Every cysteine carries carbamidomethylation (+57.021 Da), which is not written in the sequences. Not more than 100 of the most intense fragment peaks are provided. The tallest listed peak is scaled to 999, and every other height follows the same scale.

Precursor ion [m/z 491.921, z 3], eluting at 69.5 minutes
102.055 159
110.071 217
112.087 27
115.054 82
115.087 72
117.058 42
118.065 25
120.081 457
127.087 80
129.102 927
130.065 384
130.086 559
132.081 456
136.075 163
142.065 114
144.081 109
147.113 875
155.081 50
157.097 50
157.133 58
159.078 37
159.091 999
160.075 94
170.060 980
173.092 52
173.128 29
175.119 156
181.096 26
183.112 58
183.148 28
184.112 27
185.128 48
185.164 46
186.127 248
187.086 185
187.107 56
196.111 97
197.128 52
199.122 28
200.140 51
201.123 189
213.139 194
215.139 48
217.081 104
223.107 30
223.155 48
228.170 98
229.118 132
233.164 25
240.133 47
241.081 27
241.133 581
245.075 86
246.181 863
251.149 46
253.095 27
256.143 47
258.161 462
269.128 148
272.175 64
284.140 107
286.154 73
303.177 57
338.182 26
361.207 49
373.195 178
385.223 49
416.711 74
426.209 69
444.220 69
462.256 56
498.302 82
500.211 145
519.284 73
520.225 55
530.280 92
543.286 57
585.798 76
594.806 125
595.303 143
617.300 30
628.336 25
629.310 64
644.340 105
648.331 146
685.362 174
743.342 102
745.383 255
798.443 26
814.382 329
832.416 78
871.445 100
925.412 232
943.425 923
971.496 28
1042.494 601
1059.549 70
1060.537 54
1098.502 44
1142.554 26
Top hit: WVEASRPWTDVK
How sure: high, 98%
Chemical formula: C68H100N18O19
Theoretical neutral mass: 1472.7412 Da
Matched intensity: 40%
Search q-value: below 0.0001
Protein: MYOF (MEDL_10205, A0A8S3QE80)
Position in protein: 915-926
Taxon: Mytilus edulis
Order taken from the database: A4-R6
Peak assignments:
| m/z | ion |
|---|---|
| 102.055 | imm(E) |
| 112.087 | imm(R-NH3) |
| 129.102 | y1-H2O |
| 130.086 | y1-NH3 |
| 147.113 | y1 |
| 159.091 | imm(W) |
| 228.170 | y2-H2O |
| 246.181 | y2 |
| 258.161 | a2 |
| 286.154 | b2 |
| 361.207 | y3 |
| 373.195 | y6 2+ |
| 444.220 | int(EASR) |
| 462.256 | y4 |
| 500.211 | int(PWTD) |
| 530.280 | y9 2+ |
| 585.798 | y10-H2O 2+ |
| 594.806 | y10 2+ |
| 595.303 | y10 2+ M+1 |
| 644.340 | y11 2+ |
| 648.331 | y5 |
| 745.383 | y6 |
| 971.496 | y8-NH3 |
| 1059.549 | y9 |

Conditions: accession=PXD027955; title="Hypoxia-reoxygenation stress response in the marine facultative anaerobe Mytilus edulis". Sample: Mytilus edulis. The sample: material: digestive gland mitochondria; extract: phosphoprotein enrichment; treatment: hypoxia-reoxygenation (10 min anoxia, 15 min reoxygenation). Digestion enzyme: trypsin. MS/MS acquired on Q Exactive.